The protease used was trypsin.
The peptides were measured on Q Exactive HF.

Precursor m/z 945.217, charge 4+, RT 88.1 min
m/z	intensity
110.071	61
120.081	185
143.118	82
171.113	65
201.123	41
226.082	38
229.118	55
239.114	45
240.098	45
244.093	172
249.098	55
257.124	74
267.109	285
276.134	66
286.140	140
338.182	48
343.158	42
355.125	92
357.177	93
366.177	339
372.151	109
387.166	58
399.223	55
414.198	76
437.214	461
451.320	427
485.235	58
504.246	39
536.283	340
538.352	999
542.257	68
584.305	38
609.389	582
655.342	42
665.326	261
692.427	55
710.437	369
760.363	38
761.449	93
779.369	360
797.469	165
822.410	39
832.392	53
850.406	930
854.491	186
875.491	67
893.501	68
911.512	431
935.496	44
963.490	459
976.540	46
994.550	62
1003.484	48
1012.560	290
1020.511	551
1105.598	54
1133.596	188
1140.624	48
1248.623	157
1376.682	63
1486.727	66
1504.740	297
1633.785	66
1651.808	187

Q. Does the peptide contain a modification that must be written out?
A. Yes, the following: acetylation on the N-terminus and a TMTpro tag on K34.

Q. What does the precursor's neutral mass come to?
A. Mass (neutral) 3776.839 Da, computed as (m/z − 1.00728) × 4.

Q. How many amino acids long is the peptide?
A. It contains 34 residues.

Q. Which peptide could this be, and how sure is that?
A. (ac)-SHVAVENALGLDQQFAGLDLNSSDNQTGGSTASK(tmtpro)
Probability correct: 99%

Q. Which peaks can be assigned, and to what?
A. y1 at 451.320, y2 at 538.352, y3 at 609.389, y4 at 710.437, y5 at 797.469, y6 at 854.491, y7 at 911.512, y8 at 1012.560, y9 at 1140.624, b2 at 267.109, b3 at 366.177, b4 at 437.214, b5 at 536.283, b6 at 665.326, b7 at 779.369, b8 at 850.406, b9 at 963.490, b10 at 1020.511, b11 at 1133.596, b12 at 1248.623, b13 at 1376.682, b14 at 1504.740, b15 at 1651.808, y4-H2O at 692.427, y7-H2O at 893.501, y8-H2O at 994.550, b2-H2O at 249.098, b8-H2O at 832.392, b10-NH3 at 1003.484, b14-H2O at 1486.727, b15-H2O at 1633.785, a2 at 239.114, a3 at 338.182, a8 at 822.410, a9 at 935.496, a11 at 1105.598, int VA-CO at 143.118, int VA at 171.113, int VE-CO at 201.123, int EN-H2O at 226.082, int VE at 229.118, int EN at 244.093, int QQ at 257.124, int QF at 276.134, int GLD at 286.140, int LDQ at 357.177, int DQQ at 372.151, int VAVE at 399.223, int AVEN at 414.198, int LDQQ at 485.235, Imm-H at 110.071, Imm-F at 120.081

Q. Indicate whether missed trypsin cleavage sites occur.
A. It has none.